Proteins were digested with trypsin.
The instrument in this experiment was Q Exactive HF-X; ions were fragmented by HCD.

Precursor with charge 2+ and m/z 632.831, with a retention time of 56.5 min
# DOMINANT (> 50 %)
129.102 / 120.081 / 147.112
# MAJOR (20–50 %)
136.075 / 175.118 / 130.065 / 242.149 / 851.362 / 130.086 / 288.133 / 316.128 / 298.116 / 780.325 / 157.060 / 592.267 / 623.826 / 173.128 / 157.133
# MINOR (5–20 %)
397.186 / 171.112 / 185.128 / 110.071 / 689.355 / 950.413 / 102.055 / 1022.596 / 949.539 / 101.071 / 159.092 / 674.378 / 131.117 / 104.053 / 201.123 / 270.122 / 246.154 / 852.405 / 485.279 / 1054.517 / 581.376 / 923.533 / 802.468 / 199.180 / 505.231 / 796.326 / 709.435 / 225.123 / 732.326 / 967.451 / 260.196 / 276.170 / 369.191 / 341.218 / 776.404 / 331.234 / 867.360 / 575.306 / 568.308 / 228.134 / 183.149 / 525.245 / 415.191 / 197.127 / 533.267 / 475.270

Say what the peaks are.
102.055 [a1], 120.081 [immonium F], 129.102 [y1-H2O], 130.086 [y1-NH3], 147.112 [y1], 159.092 [immonium W], 260.196 [y2], 288.133 [a2], 298.116 [b2-H2O], 316.128 [b2], 331.234 [y3], 475.270 [y8++], 568.308 [y9++], 575.306 [y5], 623.826 [p-H2O++], 674.378 [y6], 802.468 [y7], 949.539 [y8]

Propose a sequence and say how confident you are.
EWFKVEDAIK
Reliability: 99%
Could also be: none close
Another precursor seems to contribute: LQVVDQPLPVR [z=2] - 175.118 [y1], 242.149 [b2], 341.218 [b3], 581.376 [y5], 709.435 [y6], 923.533 [y8], 1022.596 [y9]